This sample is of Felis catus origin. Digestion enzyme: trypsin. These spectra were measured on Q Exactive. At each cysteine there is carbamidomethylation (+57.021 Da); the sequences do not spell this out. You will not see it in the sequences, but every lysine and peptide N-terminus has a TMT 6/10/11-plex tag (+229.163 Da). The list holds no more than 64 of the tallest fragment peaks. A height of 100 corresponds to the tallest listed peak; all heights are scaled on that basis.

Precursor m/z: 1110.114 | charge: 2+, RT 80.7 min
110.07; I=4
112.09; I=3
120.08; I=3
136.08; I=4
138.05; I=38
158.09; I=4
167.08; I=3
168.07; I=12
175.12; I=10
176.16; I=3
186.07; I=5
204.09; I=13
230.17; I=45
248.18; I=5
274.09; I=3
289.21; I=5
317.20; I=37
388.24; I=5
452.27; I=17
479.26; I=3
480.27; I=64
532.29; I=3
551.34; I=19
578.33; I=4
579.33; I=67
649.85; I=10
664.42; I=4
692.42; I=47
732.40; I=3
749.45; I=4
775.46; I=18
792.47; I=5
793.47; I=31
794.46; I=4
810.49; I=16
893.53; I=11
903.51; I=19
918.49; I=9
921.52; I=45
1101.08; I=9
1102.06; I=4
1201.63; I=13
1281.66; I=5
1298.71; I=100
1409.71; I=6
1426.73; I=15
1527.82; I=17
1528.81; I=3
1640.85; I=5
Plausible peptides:
* SYVLTQPPSVSVSLGQTAR (prob. 0.99)
Modifications: only the fixed ones; Calculated mass: 2218.2160 Da; Cleavages seen: 9 of 18; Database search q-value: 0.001; Measured neutral mass: 2218.213 Da; Residues whose order the peaks leave open: P7-V12, S13-L14, G15-A18
Assigned peaks:
110.07; I=4 unknown
112.09; I=3 imm(R-NH3)
120.08; I=3 unknown
136.08; I=4 imm(Y)
138.05; I=38 unknown
158.09; I=4 y1-NH3
167.08; I=3 unknown
168.07; I=12 unknown
175.12; I=10 y1
176.16; I=3 unknown
186.07; I=5 unknown
204.09; I=13 unknown
230.17; I=45 cleaved tag
248.18; I=5 unknown
274.09; I=3 unknown
289.21; I=5 a1
317.20; I=37 b1
388.24; I=5 unknown
452.27; I=17 a2
479.26; I=3 unknown
480.27; I=64 b2
532.29; I=3 y5
551.34; I=19 a3
578.33; I=4 unknown
579.33; I=67 b3
649.85; I=10 unknown
664.42; I=4 unknown
692.42; I=47 b4
732.40; I=3 y7
749.45; I=4 unknown
775.46; I=18 b5-H2O
792.47; I=5 unknown
793.47; I=31 b5
794.46; I=4 unknown
810.49; I=16 unknown
893.53; I=11 a6
903.51; I=19 b6-H2O
918.49; I=9 unknown
921.52; I=45 b6
1101.08; I=9 unknown
1102.06; I=4 unknown
1201.63; I=13 unknown
1281.66; I=5 unknown
1298.71; I=100 y13
1409.71; I=6 unknown
1426.73; I=15 unknown
1527.82; I=17 y15
1528.81; I=3 unknown
1640.85; I=5 unknown